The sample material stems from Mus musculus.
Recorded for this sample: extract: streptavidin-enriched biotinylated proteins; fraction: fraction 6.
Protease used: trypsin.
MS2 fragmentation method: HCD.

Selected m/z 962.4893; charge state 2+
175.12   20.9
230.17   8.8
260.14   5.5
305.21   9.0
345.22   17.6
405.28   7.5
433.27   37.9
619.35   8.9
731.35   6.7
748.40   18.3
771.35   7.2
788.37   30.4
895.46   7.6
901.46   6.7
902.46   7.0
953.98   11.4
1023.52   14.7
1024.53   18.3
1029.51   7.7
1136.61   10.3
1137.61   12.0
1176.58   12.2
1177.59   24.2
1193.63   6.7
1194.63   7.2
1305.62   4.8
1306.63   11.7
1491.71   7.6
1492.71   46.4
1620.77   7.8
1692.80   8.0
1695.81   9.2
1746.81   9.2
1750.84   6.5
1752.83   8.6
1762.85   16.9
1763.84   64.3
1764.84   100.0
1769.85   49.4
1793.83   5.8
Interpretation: [+304.2071]-QWEFQIGPC[+57.0215]EGIR
Estimated probability: 0.99
Modified residues: a TMTpro tag on the N-terminus and carbamidomethylation on C9; Chemical formula: C80[13C]7H131N21[15N]2O24S; Calculated mass: 1922.9634 Da; Precursor error: +0.4 ppm; Explained intensity: 44%; Bond coverage: 9 of 12; From protein: Glutamine synthetase (Glul, P15105); Protein positions: 201-213; Organism: Mus musculus; Order not fixed by the main ion series: P8-E10, G11-I12
Labelled peaks: y1 175.12, cleaved tag 305.21, y3 345.22, a1 405.28, b1 433.27, b2 619.35, y6 731.35, b3 748.40, y7-17 771.35, y7 788.37, b4 895.46, y8 901.46, y8 isotope 902.46, precursor-17^2+ 953.98, b5 1023.52, b5 isotope 1024.53, y9 1029.51, b6 1136.61, b6 isotope 1137.61, y10 1176.58, b7 1193.63, b7 isotope 1194.63, y11 1305.62, y12 1491.71